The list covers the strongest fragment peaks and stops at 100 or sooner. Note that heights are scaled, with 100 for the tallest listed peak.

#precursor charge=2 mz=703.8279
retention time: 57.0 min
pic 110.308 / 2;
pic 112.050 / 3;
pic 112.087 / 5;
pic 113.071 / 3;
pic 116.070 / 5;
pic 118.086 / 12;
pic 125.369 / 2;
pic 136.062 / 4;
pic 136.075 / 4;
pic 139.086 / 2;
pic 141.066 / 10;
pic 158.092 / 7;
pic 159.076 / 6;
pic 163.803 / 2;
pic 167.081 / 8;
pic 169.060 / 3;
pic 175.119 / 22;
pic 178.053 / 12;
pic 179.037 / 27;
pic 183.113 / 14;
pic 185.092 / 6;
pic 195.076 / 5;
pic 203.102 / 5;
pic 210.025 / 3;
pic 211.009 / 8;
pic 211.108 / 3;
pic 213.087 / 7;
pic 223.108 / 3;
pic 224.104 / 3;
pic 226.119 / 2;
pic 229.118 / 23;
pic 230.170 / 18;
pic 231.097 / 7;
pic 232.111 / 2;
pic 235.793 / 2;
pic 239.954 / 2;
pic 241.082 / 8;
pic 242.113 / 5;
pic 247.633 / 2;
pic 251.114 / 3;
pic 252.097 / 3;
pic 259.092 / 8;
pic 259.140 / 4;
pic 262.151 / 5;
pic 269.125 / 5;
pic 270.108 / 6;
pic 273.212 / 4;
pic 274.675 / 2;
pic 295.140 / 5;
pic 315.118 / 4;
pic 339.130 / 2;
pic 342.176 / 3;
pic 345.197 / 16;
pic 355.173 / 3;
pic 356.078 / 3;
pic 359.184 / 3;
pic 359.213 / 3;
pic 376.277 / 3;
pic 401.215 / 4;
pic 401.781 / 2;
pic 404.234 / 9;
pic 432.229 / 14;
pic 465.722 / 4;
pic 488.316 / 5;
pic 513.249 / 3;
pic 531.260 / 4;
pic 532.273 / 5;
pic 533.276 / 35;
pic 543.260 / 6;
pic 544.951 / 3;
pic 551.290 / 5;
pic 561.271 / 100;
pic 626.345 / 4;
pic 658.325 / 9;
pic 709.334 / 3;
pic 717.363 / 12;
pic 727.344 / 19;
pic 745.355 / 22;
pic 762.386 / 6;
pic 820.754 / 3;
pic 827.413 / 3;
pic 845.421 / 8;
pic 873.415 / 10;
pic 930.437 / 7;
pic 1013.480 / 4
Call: (tmt)-DSEPSQGTEEV
Probability correct: 0.99
Modified residues: a TMT 6/10/11-plex tag on the N-terminus; Formula: C54[13C]4H92N13[15N]O26; Precursor mass error: +0.1 ppm; Intensity explained: 58%; Backbone bonds with an ion: 8 of 10; Taxon: Homo sapiens
Fragment annotation: 118.086 -> y1, 141.066 -> internal-GT-H2O, 159.076 -> internal-GT, 167.081 -> internal-PS-H2O, 185.092 -> internal-PS, 203.102 -> internal-TE-CO, 213.087 -> internal-TE-H2O, 229.118 -> y2-H2O, 230.170 -> intact tag, 231.097 -> internal-TE, 241.082 -> internal-EE-H2O, 259.092 -> internal-EE, 345.197 -> b1, 404.234 -> a2, 432.229 -> b2, 533.276 -> a3, 543.260 -> b3-H2O, 561.271 -> b3, 658.325 -> b4, 717.363 -> a5, 727.344 -> b5-H2O, 745.355 -> b5, 845.421 -> a6, 873.415 -> b6, 930.437 -> b7, 1013.480 -> b8-H2O

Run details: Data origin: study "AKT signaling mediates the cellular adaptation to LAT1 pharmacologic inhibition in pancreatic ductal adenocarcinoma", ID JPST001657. Material from Homo sapiens was analysed. Recorded for this sample: strain: MIA PaCa-2; material: cells. Protease: trypsin. These spectra were measured on Q Exactive.